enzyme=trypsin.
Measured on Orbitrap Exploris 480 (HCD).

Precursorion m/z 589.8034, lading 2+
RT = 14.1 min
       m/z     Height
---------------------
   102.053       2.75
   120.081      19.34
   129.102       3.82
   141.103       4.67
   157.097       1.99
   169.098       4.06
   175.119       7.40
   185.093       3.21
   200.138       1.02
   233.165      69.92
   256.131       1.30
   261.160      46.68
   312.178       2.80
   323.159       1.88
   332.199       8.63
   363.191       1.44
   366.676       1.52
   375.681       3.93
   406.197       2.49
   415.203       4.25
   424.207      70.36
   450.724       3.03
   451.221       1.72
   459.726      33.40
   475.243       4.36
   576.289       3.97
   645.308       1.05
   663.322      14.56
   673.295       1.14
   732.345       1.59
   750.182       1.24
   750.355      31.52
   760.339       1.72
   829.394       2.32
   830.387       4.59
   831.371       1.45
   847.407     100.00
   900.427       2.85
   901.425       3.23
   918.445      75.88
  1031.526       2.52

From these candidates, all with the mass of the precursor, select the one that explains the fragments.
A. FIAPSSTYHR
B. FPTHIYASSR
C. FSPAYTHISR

It's A: FIAPSSTYHR.

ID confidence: 0.99
Fragment assignments:
imm. F 120.081
int AP-CO 141.103
int PS-CO 157.097
int AP 169.098
y(1) 175.119
int PS 185.093
a(2) 233.165
int APS 256.131
b(2) 261.160
y(2) 312.178
y(5)-H2O²⁺ 323.159
b(3) 332.199
y(6)-H2O²⁺ 366.676
y(6)²⁺ 375.681
y(7)-H2O²⁺ 415.203
y(7)²⁺ 424.207
y(8)-H2O²⁺ 450.724
y(8)²⁺ 459.726
y(3) 475.243
y(4) 576.289
y(5)-H2O 645.308
y(5) 663.322
int PSSTYH 673.295
y(6)-H2O 732.345
y(6) 750.355
y(7)-H2O 829.394
y(7)-NH3 830.387
y(7) 847.407
y(8)-H2O 900.427
y(8)-NH3 901.425
y(8) 918.445
y(9) 1031.526